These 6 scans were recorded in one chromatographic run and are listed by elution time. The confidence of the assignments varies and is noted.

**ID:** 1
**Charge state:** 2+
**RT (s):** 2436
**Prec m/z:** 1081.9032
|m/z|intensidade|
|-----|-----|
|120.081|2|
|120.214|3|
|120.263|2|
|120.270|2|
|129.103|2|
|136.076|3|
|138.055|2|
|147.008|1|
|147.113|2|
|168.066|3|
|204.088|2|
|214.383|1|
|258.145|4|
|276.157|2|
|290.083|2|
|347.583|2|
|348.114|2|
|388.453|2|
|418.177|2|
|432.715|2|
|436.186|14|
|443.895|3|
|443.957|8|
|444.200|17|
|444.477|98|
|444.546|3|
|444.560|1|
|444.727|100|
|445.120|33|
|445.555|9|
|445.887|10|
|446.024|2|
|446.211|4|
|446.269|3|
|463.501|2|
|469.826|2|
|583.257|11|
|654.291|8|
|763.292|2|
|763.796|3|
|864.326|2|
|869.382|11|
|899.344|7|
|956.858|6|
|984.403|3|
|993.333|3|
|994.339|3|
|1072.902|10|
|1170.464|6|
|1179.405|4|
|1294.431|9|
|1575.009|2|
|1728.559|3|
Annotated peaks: -
Peptide matches: unidentified
Neutral mass: 2161.792 Da

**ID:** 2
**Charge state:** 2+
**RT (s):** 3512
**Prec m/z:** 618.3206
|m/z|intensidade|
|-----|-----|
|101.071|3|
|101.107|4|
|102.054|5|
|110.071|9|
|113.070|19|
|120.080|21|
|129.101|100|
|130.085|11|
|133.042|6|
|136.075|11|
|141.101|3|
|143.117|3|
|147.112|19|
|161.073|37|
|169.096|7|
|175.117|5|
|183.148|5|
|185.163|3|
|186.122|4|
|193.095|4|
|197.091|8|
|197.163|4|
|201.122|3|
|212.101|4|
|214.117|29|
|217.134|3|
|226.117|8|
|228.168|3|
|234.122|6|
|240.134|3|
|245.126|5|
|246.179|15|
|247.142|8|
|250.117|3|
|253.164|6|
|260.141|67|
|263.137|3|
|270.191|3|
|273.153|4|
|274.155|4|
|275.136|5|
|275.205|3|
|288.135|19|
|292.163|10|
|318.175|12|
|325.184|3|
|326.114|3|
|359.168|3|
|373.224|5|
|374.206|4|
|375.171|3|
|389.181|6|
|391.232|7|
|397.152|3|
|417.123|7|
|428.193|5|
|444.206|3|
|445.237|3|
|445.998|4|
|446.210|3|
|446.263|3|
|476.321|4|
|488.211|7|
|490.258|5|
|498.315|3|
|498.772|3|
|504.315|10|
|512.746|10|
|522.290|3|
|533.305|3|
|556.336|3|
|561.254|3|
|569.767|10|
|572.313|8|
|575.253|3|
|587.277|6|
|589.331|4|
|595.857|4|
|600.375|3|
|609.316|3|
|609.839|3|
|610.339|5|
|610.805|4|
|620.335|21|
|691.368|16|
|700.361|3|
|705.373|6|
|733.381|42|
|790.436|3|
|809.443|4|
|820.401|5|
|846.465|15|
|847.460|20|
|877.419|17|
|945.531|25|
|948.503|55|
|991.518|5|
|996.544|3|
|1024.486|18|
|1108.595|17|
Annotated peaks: a1+ 161.073, y1+ 175.117, y2-NH3+ 245.126, a2+ 260.141, b2+ 288.135, b3+ 389.181, b4-H2O+ 428.193, y4-NH3+ 445.237, b4+ 446.210, y5+ 533.305, parent-H2O++ 609.316, y6+ 620.335, y7+ 691.368, y8+ 790.436, y9+ 847.460, y10+ 948.503
Peptide matches:
  [Carbamidomethyl]-MVTGVASALSSR (unlikely)
Neutral mass: 1234.627 Da

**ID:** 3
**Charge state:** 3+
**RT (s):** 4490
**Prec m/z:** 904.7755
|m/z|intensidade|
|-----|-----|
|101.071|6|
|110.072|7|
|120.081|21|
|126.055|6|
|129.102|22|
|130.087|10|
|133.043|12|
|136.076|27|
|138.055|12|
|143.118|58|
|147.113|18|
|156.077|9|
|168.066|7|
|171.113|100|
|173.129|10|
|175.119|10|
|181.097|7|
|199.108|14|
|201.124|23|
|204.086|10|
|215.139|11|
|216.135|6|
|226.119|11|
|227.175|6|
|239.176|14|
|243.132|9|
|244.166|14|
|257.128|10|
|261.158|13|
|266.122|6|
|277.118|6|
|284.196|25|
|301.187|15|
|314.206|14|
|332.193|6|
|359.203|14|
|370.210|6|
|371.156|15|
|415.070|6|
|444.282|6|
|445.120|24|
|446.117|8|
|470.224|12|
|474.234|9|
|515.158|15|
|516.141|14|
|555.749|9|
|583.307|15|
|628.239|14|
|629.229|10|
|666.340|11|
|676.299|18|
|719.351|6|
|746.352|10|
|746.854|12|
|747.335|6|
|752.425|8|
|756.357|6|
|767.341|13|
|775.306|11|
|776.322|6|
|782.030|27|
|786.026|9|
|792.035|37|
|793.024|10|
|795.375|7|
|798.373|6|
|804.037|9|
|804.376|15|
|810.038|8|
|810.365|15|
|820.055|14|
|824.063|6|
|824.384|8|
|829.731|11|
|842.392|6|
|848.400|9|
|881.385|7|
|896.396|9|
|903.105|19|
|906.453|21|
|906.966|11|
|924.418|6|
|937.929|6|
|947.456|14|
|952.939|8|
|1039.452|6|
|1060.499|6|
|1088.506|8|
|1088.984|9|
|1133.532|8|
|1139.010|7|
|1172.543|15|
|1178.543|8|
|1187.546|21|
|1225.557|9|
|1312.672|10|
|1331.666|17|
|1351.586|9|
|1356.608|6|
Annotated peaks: y1-H2O+ 129.102, y1-NH3+ 130.087, imm C(cam) 133.043, imm Y 136.076, y1+ 147.113, y2+ 261.158, y3+ 332.193, y8++ 474.234, y6+ 719.351, y13++ 756.357, y15++ 842.392, y7+ 848.400, y8+ 947.456, y21++ 1133.532, y10+ 1225.557
Peptide matches:
  YAVLPTGDVIGDSAKYDVENC[Carbamidomethyl]LANK (probable)
Formula: C118H186N30O41S
Neutral mass: 2711.305 Da
Peptide ends: one end was not made by the enzyme

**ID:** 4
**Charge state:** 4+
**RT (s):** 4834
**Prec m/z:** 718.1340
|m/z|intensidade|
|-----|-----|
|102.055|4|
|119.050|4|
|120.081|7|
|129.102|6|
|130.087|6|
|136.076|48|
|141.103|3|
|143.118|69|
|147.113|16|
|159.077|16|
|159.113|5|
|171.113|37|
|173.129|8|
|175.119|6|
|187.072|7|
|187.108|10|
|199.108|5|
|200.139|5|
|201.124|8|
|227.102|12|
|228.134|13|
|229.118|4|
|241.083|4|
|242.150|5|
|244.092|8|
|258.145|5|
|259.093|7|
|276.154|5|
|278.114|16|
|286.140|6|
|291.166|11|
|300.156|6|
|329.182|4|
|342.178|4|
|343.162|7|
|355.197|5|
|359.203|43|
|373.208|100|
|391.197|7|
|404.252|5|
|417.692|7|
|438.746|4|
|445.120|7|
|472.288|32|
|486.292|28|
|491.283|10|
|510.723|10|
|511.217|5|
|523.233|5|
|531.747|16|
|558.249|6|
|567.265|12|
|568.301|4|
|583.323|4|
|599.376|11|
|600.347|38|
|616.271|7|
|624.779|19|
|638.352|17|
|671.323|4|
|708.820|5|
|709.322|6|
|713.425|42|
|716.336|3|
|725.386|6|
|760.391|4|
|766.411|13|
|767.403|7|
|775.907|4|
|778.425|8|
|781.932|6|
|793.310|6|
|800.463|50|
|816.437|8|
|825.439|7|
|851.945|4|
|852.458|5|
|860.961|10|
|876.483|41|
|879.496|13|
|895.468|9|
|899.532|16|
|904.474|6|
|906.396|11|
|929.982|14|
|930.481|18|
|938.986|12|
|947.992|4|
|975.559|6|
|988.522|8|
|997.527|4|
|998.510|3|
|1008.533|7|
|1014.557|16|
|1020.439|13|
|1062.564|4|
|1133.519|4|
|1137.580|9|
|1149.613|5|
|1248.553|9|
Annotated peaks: imm E 102.055, imm F 120.081, y1-H2O+ 129.102, y1-NH3+ 130.087, y1+ 147.113, y3+ 291.166, y4+ 404.252, y5+ 491.283, y6+ 638.352, y7+ 766.411, y8+ 879.496, y9+ 1008.533, y10+ 1137.580
Peptide matches:
  SHALQLNNRQIRGLEEELQFSLGSK selected as M+2 (probable)
Formula: C123H203N39O40
Neutral mass: 2868.507 Da (M+2 peak)

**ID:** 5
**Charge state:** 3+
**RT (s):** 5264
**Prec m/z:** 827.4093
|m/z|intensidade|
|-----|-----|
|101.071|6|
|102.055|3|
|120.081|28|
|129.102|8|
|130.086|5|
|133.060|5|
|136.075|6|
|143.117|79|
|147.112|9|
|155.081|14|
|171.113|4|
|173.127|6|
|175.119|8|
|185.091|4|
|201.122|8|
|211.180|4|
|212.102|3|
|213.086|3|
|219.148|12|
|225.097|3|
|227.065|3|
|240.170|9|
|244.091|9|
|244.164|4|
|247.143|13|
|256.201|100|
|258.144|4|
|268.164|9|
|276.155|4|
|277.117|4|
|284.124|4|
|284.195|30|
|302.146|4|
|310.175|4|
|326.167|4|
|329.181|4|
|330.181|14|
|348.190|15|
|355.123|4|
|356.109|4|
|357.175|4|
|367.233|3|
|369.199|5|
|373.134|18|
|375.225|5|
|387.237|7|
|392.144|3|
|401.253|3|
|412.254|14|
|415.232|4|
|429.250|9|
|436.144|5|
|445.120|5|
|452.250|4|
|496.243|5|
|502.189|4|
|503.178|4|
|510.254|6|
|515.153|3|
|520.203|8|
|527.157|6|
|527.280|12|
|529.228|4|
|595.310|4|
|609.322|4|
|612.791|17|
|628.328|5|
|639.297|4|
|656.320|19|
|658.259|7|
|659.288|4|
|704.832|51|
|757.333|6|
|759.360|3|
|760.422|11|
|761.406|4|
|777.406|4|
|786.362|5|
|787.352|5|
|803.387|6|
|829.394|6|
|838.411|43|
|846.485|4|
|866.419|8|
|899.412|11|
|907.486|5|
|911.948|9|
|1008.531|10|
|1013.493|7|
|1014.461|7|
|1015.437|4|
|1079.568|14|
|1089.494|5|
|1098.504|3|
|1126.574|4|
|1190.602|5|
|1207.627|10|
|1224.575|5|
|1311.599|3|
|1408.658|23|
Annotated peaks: imm Q 101.071, a1+ 102.055, imm F 120.081, y1-H2O+ 129.102, y1-NH3+ 130.086, imm Y 136.075, y1+ 147.112, y2+ 310.175, y6++ 369.199, y4+ 496.243, y5+ 609.322, y7+ 866.419, y8+ 1013.493, y9+ 1126.574
Peptide matches:
  EPQNLIKQNC[Carbamidomethyl]ELFEQLGEYK (probable)
Formula: C109H170N28O36S
Neutral mass: 2479.206 Da
Peptide ends: one end was not made by the enzyme

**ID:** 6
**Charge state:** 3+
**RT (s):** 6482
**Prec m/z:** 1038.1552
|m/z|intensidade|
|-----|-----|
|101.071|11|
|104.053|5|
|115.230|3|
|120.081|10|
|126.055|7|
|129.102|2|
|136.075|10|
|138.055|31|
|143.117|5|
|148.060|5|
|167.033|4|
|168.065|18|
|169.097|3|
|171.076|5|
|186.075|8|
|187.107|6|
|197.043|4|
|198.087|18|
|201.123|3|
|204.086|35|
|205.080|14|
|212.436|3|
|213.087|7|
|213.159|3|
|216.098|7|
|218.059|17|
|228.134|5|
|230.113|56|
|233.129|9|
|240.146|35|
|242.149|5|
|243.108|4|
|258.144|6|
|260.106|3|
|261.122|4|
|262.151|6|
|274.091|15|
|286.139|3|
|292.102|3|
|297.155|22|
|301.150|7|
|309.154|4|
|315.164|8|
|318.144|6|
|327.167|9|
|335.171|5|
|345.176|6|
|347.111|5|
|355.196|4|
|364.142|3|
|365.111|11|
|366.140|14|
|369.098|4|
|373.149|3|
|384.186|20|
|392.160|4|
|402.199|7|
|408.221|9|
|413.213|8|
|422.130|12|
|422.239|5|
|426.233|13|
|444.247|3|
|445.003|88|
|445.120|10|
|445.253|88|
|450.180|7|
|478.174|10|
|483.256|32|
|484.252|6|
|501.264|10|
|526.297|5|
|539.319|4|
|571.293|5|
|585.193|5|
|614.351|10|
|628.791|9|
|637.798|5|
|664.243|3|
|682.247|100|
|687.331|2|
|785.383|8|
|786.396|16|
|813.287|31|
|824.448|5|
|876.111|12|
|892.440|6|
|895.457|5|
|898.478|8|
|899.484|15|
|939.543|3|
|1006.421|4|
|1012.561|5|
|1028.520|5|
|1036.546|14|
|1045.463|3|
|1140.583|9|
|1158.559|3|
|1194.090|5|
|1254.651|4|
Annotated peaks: -
Peptide matches: no confident match
Neutral mass: 3111.444 Da

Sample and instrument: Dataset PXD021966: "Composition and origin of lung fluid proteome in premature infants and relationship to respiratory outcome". The sample was obtained from Homo sapiens. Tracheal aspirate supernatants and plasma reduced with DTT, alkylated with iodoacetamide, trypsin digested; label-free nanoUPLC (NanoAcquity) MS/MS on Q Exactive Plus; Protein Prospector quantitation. Sample details: material: blood plasma; clinical group: intubated premature infant with lung injury. Proteins were cut into peptides with trypsin. The method of fragmentation was HCD.